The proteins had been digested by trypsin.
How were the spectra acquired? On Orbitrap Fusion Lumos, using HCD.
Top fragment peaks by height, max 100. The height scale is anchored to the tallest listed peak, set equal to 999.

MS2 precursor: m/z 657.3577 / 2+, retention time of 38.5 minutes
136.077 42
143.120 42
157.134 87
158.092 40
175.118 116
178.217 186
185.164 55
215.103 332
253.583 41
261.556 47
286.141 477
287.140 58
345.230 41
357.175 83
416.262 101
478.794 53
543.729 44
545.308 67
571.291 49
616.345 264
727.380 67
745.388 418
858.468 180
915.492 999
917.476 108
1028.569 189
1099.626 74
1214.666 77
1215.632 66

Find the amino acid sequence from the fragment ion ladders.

The precursor ion at m/z 657.3577 carries charge 2+, so its neutral mass is 1312.701 Da.

y ions read from the C-terminal end; the starting point is water plus a proton (19.018):
y1 175.118: +156.100 = R
y3 345.230: +170.112 = possibly A + V, or G + L/I
y4 416.262: +71.032 = A
y5 545.308: +129.046 = E
y6 616.345: +71.037 = A
y7 745.388: +129.043 = E
y8 858.468: +113.080 = L/I
y9 915.492: +57.024 = G
y10 1028.569: +113.077 = L/I
y11 1099.626: +71.057 = A
Going from the last y ion to the whole peptide (MH+): 214.08 = possibly D + V

b ladder, starting at 1.007 for a proton, read from the N-terminus:
b2 215.103: +214.096 = possibly D + V
b3 286.141: +71.038 = A

Partial sequence: [gap 214.096]ALGLEAEA[gap 170.112]R. Leu and Ile weigh the same, so both are written L.

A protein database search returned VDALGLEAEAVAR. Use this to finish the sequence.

Gap 214.096 -> VD (214.095)
Gap 170.112 -> VA (170.106)
Calculated mass 1312.699 Da; observed 1312.701 Da.

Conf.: 99%
Peak annotations: [(158.092, "y(1)-NH3"), (175.118, "y(1)"), (215.103, "b(2)"), (286.141, "b(3)"), (345.230, "y(3)"), (416.262, "y(4)"), (545.308, "y(5)"), (616.345, "y(6)"), (727.380, "y(7)-H2O"), (745.388, "y(7)"), (858.468, "y(8)"), (915.492, "y(9)"), (1028.569, "y(10)"), (1099.626, "y(11)")]